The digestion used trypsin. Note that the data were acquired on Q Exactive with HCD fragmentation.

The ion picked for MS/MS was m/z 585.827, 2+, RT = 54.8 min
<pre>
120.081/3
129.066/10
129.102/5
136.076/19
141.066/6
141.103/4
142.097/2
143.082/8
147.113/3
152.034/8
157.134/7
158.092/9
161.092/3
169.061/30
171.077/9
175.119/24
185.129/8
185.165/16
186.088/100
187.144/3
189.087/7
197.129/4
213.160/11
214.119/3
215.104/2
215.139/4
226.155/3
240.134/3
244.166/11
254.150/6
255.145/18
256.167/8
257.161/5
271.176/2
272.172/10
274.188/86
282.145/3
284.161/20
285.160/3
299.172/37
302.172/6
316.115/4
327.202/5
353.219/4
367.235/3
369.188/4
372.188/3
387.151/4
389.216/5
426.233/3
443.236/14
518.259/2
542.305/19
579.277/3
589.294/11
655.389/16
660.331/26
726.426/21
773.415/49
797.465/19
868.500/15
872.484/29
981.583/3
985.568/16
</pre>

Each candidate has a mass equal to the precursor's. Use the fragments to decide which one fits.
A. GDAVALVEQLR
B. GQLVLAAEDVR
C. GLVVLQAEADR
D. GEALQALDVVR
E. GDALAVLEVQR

Pick B, GQLVLAAEDVR. For the b and y ions, the match counts are 1 for A, 11 for B, 1 for C, 2 for D and 1 for E.

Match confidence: 0.99
Fragment ions: 175.119 [y1], 274.188 [y2], 389.216 [y3], 518.259 [y4], 589.294 [y5], 660.331 [y6], 773.415 [y7], 872.484 [y8], 985.568 [y9], 186.088 [b2], 299.172 [b3], 257.161 [y2-NH3], 372.188 [y3-NH3], 169.061 [b2-NH3], 282.145 [b3-NH3], 158.092 [a2], 271.176 [a3], 143.082 [internal AA], 157.134 [internal LA-CO], 185.129 [internal LA], 185.165 [internal LV-CO], 213.160 [internal LV], 215.104 [internal DV], 256.167 [internal LAA], 316.115 [internal AED], 387.151 [internal AAED]